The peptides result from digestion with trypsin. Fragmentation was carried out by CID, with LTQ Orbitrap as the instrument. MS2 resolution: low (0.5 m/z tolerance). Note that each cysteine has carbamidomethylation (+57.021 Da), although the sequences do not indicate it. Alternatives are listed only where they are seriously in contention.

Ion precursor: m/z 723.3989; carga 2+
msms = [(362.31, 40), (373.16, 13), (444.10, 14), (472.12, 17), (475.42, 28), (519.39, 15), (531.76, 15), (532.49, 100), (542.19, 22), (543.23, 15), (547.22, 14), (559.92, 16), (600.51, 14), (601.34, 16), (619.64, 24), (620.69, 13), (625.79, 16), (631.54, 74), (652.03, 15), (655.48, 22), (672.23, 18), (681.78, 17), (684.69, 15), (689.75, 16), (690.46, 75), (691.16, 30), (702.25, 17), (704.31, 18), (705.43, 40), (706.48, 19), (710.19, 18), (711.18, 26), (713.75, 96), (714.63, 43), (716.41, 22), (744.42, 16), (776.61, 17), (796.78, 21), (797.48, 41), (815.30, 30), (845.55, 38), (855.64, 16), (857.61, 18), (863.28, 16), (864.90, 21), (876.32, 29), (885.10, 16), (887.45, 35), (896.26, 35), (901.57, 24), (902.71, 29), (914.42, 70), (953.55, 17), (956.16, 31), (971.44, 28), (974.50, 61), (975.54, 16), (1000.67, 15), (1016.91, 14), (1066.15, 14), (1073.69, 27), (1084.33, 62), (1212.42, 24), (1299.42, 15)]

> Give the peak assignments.
y3+ at 362.31 | y4+ at 475.42 | y5+ at 532.49 | y6+ at 631.54 | y7+ at 744.42 | y8+ at 845.55 | y9+ at 974.50 | y10+ at 1073.69 | b4+ at 373.16 | b5+ at 472.12 | b6+ at 601.34 | b7+ at 702.25 | b8+ at 815.30 | b9+ at 914.42 | b10+ at 971.44 | b8-H2O+ at 797.48 | b10-H2O+ at 953.55 | y9+ iso1 at 975.54

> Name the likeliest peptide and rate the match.
* SGEVVETIVGLQSK (0.99)

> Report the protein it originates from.
Thioredoxin (trxA_2, A0A1F2PIT6, Acetobacterium wieringae), residues 81 to 94.

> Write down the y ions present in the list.
y3, y4, y5, y6, y7, y8, y9 and y10.

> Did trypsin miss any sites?
No, none.